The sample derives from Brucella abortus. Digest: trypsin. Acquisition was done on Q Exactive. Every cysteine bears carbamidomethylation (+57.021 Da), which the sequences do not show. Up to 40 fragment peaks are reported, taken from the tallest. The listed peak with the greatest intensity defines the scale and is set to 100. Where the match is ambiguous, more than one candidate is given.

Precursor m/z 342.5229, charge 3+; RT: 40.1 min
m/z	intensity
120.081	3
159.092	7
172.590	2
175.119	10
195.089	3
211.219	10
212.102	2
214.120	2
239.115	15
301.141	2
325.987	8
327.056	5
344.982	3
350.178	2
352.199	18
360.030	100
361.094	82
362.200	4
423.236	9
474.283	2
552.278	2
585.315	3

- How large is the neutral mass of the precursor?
  The expression (m/z − 1.00728) × 3 evaluates to 1024.547 Da.

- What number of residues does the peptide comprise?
  The peptide is 8 residues long.

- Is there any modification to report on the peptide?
  No, there is none to report.

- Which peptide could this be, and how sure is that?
  1) THLAEIWR [confident, 99%]

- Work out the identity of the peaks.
  b3 = 352.199, b2 = 239.115, y1 = 175.119, b4 = 423.236, immonium W = 159.092, y4-H2O = 585.315, b5 = 552.278, y2-NH3(2+) = 172.590, y3 = 474.283